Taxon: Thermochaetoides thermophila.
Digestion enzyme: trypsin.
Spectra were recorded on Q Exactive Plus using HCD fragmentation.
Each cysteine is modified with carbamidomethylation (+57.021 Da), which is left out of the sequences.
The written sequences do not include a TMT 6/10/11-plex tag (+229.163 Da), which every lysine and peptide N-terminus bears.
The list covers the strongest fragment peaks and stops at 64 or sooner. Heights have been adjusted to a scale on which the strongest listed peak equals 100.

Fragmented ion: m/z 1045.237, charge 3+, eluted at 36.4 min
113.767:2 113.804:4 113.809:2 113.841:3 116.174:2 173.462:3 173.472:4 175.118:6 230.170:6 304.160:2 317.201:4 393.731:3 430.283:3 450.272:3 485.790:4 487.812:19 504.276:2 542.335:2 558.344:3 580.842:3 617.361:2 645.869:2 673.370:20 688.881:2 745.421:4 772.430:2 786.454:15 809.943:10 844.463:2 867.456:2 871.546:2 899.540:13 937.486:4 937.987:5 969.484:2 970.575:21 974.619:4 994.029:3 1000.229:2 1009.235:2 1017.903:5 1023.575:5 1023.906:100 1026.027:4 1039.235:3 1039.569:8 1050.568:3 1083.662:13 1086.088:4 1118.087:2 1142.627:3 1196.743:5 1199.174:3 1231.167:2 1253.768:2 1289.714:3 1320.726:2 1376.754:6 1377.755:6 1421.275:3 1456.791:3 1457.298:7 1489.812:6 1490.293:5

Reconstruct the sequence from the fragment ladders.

The uncharged mass of the precursor at m/z 1045.237 (3+) is 3132.689 Da.

y-ion ladder, read starting at the C-terminus, from H2O plus a proton (19.018):
y1 175.118: +156.100 = R
y2 304.160: +129.042 = E
y4 504.276: +200.116 = a gap that fits L/I + S, or T + V (order open)
y5 617.361: +113.085 = L/I
y6 974.619: +357.258 = K(+229.16)
y ion 1289.714: +315.095 = a gap, not read here
y ion 1376.754: +87.040 = S
Difference between MH+ and the last y ion: 1756.94 = a gap, not read here

Stepping through the b ions from the N-terminus, beginning from a proton (1.007):
b1 317.201: +316.194 = S with the terminal +229.16
b2 430.283: +113.082 = L/I
b3 558.344: +128.061 = Q
b4 673.370: +115.026 = D
b5 786.454: +113.084 = L/I
b6 899.540: +113.086 = L/I
b7 970.575: +71.035 = A
b8 1083.662: +113.087 = L/I
b9 1196.743: +113.081 = L/I
b10 1253.768: +57.025 = G

Given the precursor mass, the b ion at 1253.768 and the y ion at 1376.754 break bonds that are 504.18 apart: a gap, not read here

Together the steps give SLQDLLALLG[504.18 Da]S[315.095 Da]KL[200.116 Da]ER, with each open stretch written as its mass. Mass does not tell L from I, so L stands for either.

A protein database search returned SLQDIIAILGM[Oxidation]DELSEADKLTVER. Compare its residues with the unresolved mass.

The gap of 504.18 is M[Oxidation]DEL, calculated 504.189.
The gap of 315.095 is EAD, calculated 315.107.
The gap of 200.116 is TV, calculated 200.116.
The peptide's calculated mass is 3132.699 Da.

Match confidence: 0.99
Peak assignments:
175.118 y1+
304.160 y2+
504.276 y4+
617.361 y5+
974.619 y6+
487.812 y6++
580.842 y8++
1289.714 y9+
1376.754 y10+
688.881 y10++
745.421 y11++
809.943 y12++
867.456 y13++
969.484 y15++
1026.027 y16++
1118.087 y18++
1231.167 y20++
317.201 b1+
430.283 b2+
558.344 b3+
673.370 b4+
786.454 b5+
899.540 b6+
970.575 b7+
1083.662 b8+
1196.743 b9+
1253.768 b10+
937.486 y15-CH4SO++
994.029 y16-CH4SO++
1086.088 y18-CH4SO++
1199.174 y20-CH4SO++
871.546 a6+
1023.906 p-CH4SO+++
1039.235 p-H2O+++
1039.569 p-NH3+++
230.170 whole tag
937.987 y15-CH4SO++ iso1
1377.755 y10+ iso1